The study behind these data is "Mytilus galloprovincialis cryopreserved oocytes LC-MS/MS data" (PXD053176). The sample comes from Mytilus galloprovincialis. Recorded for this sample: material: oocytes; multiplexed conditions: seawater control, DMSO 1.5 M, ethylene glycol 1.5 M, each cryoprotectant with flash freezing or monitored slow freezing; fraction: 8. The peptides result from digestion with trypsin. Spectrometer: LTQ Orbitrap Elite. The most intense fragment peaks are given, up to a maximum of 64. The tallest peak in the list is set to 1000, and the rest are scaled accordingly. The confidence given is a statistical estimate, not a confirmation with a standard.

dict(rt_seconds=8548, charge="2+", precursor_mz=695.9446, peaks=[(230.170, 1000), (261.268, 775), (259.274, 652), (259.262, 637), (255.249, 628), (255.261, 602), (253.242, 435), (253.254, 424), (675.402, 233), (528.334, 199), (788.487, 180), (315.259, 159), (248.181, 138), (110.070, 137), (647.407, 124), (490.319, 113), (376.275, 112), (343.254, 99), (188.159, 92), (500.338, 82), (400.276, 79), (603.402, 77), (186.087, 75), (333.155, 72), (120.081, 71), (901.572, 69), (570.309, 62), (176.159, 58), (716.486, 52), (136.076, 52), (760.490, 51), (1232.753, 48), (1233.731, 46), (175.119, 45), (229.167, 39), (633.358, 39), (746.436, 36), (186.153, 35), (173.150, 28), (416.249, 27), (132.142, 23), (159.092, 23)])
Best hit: (tmt)-IGQFLLNK(tmt)
Confidence: secure
Modifications: a TMT 6/10/11-plex tag on the N-terminus and a TMT 6/10/11-plex tag on K8 | Molecular formula: C60[13C]8H113N13[15N]2O15 | Theoretical neutral mass: 1389.8750 Da | Precursor mass error: -0.2 ppm | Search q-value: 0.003 | Organism: Mytilus galloprovincialis | Observed mass: 1389.875 Da | Order not fixed by the main ion series: none
Peaks accounted for: 230.170: whole tag, 675.402: b4, 528.334: b3, 788.487: b5, 315.259: a1, 647.407: a4, 490.319: y2, 376.275: y1, 343.254: b1, 500.338: a3, 400.276: b2, 603.402: y3, 120.081: Imm-F, 901.572: b6, 716.486: y4, 760.490: a5